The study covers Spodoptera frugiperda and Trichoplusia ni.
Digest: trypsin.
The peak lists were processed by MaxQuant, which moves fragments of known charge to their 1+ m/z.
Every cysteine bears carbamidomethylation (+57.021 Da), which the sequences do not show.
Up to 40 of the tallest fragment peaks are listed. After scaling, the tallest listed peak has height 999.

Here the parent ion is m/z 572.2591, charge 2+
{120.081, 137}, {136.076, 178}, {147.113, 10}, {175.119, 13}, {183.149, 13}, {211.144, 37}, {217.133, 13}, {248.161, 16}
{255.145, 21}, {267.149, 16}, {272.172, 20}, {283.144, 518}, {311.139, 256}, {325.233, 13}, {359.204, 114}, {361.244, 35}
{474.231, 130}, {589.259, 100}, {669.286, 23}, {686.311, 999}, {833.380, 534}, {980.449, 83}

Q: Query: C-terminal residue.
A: R = arginine.

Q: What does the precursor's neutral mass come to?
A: M = (m/z − 1.00728) × 2 = 1142.504 Da.

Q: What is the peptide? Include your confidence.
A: YFFPDDSPR
Match confidence: secure, 99%

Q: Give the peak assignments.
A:
* 175.119 = y1
* 272.172 = y2
* 359.204 = y3
* 474.231 = y4
* 589.259 = y5
* 686.311 = y6
* 833.380 = y7
* 980.449 = y8
* 311.139 = b2
* 255.145 = y2-NH3
* 669.286 = y6-NH3
* 283.144 = a2
* 120.081 = imm(F)
* 136.076 = imm(Y)

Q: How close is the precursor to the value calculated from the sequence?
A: theoretical_mz=572.2589; error=+0.3 ppm.